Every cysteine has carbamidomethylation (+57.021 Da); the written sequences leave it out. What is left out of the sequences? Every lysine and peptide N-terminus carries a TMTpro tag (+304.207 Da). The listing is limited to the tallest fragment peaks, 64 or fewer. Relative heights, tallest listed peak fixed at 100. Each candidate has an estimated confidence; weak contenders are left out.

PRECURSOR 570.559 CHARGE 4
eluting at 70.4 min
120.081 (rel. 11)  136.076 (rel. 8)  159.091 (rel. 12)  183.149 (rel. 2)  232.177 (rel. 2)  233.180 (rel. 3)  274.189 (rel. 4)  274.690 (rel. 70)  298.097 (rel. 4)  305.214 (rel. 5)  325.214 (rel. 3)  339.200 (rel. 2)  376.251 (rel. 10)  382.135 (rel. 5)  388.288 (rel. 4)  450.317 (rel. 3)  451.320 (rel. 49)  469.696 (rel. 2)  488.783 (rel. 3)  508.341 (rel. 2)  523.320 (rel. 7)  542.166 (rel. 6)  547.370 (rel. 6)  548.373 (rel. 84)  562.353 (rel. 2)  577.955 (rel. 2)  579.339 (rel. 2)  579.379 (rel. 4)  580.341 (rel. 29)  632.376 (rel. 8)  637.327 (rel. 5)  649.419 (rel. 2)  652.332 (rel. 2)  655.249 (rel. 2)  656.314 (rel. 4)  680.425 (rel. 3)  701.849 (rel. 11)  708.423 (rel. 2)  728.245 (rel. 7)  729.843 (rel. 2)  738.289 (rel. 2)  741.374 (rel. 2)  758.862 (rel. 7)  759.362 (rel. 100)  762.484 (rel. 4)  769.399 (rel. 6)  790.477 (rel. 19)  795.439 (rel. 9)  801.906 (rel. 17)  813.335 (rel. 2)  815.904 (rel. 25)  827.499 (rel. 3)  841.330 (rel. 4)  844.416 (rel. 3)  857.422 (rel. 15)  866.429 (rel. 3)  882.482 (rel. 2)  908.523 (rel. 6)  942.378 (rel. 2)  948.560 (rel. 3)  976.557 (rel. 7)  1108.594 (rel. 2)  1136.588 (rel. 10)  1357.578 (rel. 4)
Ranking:
1. AFGPLWCHEDITPK (secure)
Formula: C93[13C]14H161N21[15N]4O27S | Calculated mass: 2278.2066 Da | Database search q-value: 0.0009 | Organism: Mus musculus | Neutral mass: 2278.207 Da | Residues the ladder does not order: P4-L5
Assignments:
  120.081 imm F
  159.091 imm W
  274.690 y2++
  298.097 CH internal
  305.214 intact tag
  325.214 y3++
  376.251 b1
  382.135 HED internal
  451.320 y1
  523.320 b2
  542.166 CHED internal
  548.373 y2
  580.341 b3
  637.327 b8++
  649.419 y3
  652.332 y8++
  701.849 b9++
  759.362 b10++
  762.484 a5
  790.477 b5
  815.904 b11++
  857.422 b12-H2O++
  866.429 b12++
  948.560 a6
  976.557 b6
  1108.594 a7
  1136.588 b7

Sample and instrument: Sampled organism(s): Mus musculus. Conditions of this sample: extract: streptavidin-enriched biotinylated proteins; fraction: fraction 9. Proteins were proteolysed with trypsin. Frag. method: HCD.